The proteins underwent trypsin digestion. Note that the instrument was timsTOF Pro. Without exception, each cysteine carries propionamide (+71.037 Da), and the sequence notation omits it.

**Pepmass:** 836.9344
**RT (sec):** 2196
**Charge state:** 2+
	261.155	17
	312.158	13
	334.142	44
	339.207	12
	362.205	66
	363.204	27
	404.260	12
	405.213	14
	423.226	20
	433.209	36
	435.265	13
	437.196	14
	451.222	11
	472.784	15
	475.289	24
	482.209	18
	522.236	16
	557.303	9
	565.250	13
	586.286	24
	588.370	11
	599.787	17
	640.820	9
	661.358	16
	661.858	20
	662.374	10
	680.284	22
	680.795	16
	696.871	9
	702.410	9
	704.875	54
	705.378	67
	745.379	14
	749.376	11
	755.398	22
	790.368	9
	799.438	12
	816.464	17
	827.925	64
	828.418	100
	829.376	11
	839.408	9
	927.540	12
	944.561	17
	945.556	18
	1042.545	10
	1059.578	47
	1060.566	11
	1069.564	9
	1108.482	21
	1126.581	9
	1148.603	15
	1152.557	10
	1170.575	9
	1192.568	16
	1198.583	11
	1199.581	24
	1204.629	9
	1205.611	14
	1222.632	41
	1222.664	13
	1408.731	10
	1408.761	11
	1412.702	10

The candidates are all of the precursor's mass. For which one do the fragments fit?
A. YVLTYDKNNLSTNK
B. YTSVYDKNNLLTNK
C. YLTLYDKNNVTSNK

Best fit: B

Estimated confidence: near certain, 99%
Peak annotations: y(2) = 261.155, b(3)-H2O = 334.142, y(3) = 362.205, a(4) = 423.226, b(4)-H2O = 433.209, b(4) = 451.222, y(8)^2+ = 472.784, y(4) = 475.289, y(5) = 588.370, b(10)^2+ = 599.787, y(11)^2+ = 661.358, y(11)^2+ 13C = 661.858, y(6) = 702.410, y(12)^2+ = 704.875, y(12)^2+ 13C = 705.378, y(13)^2+ = 755.398, y(7)-NH3 = 799.438, y(7) = 816.464, p-H2O^2+ = 827.925, p-NH3^2+ = 828.418, b(7)-H2O = 839.408, y(8)-NH3 = 927.540, y(8) = 944.561, y(9)-NH3 = 1042.545, y(9) = 1059.578, a(10) = 1170.575, b(10) = 1198.583, y(10)-H2O = 1204.629, y(10)-NH3 = 1205.611, y(10) = 1222.632, y(12) = 1408.731, b(12) = 1412.702